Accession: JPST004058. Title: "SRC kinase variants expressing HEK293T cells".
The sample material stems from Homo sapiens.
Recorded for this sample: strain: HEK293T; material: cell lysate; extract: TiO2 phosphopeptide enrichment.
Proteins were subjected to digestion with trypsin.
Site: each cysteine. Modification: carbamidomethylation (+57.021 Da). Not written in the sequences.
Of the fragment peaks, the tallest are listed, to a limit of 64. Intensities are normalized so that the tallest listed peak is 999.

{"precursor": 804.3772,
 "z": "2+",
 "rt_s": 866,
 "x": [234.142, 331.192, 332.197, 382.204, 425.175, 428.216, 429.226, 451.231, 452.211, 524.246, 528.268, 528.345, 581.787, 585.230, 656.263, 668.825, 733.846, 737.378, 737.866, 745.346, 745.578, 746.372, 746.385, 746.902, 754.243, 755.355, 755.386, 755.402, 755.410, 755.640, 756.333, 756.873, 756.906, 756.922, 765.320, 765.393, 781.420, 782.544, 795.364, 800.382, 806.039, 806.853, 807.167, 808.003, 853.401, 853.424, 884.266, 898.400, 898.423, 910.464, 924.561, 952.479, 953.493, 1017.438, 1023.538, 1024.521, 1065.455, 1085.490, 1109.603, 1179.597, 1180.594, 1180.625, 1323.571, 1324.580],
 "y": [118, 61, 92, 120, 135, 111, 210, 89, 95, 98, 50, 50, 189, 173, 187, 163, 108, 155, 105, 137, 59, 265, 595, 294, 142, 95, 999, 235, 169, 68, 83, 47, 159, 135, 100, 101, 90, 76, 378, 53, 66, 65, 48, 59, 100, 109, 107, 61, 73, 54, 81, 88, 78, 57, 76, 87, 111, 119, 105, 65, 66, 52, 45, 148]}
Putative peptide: AAERPGEAAVASS(ph)PSK 20%; or AAERPGEAAVAS(ph)SPSK 10%; or something unlisted 70%
Measured neutral mass: 1606.740 Da
Explained peaks under the best match: 234.142 -> y2+ | 331.192 -> y3+ | 585.230 -> y5+ | 656.263 -> y6+ | 668.825 -> y13++ | 755.386 -> precursor-H3PO4++ | 795.364 -> precursor-H2O++ | 853.424 -> b9+ | 952.479 -> b10+ | 1023.538 -> b11+ | 1065.455 -> y11-H2O+ | 1179.597 -> b13-H3PO4+ | 1180.594 -> b13-H3PO4+ iso1